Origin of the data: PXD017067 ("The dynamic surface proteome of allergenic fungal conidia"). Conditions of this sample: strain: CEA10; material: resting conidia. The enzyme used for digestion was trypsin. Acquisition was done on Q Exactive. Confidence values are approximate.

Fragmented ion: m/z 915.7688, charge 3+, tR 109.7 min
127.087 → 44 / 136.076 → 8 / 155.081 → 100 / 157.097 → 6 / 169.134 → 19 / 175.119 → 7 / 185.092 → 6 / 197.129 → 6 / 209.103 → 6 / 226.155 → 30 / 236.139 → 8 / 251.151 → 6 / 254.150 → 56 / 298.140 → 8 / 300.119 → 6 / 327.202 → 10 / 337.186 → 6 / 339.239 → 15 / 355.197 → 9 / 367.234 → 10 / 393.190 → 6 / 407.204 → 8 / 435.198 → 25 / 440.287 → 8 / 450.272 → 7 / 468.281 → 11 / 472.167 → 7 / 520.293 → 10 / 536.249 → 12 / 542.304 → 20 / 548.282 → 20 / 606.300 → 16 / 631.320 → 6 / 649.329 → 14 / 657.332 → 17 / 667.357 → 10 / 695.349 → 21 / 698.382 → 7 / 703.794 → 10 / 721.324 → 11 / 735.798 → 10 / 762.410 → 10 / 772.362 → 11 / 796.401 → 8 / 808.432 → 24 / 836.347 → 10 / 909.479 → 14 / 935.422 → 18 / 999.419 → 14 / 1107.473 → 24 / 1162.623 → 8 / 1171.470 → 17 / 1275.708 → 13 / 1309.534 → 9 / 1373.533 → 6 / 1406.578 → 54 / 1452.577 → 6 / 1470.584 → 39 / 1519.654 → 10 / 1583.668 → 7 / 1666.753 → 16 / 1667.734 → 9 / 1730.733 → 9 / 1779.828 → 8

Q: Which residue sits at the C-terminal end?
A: R, that is, arginine.

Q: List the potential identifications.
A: GPVLTPEAHIFLPSDGDYDDNVM[Oxidation]AR - high, 99%

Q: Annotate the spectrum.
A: 127.087 -> a2; 136.076 -> imm. Y; 155.081 -> b2; 157.097 -> int(PS-CO); 169.134 -> int(PV-CO); 175.119 -> y1; 185.092 -> int(PS); 197.129 -> int(PV); 209.103 -> int(AH); 226.155 -> a3; 236.139 -> b3-H2O; 251.151 -> int(HI); 254.150 -> b3; 298.140 -> int(PEA); 300.119 -> int(PSD); 339.239 -> a4; 367.234 -> b4; 393.190 -> y3; 435.198 -> int(PEAH); 440.287 -> a5; 450.272 -> b5-H2O; 468.281 -> b5; 472.167 -> int(PSDGD); 542.304 -> y5-CH4SO; 548.282 -> int(PEAHI); 606.300 -> y5; 657.332 -> y6-CH4SO; 695.349 -> int(PEAHIF); 703.794 -> y13-CH4SO++; 721.324 -> y6; 735.798 -> y13++; 772.362 -> y7-CH4SO; 836.347 -> y7; 935.422 -> y8-CH4SO; 999.419 -> y8; 1107.473 -> y10-CH4SO; 1162.623 -> b11; 1171.470 -> y10; 1275.708 -> b12; 1309.534 -> y12-CH4SO; 1373.533 -> y12; 1406.578 -> y13-CH4SO; 1452.577 -> y13-H2O; 1470.584 -> y13; 1583.668 -> y14; 1730.733 -> y15; 1779.828 -> y16-CH4SO

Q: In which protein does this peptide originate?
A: FAD-linked oxidoreductase fmqD (fmqD, Q4WLW6, Aspergillus fumigatus), residues 39 to 63.

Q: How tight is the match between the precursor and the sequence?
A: The calculated m/z equals 915.7657; accordingly, the error equals +3.4 ppm.

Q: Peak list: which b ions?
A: b2, b3, b4, b5, b11 and b12.

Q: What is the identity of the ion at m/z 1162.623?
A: m/z: 1162.623 | Ion: b11 | Description: the first 11 residues (GPVLTPEAHIF), charge 1+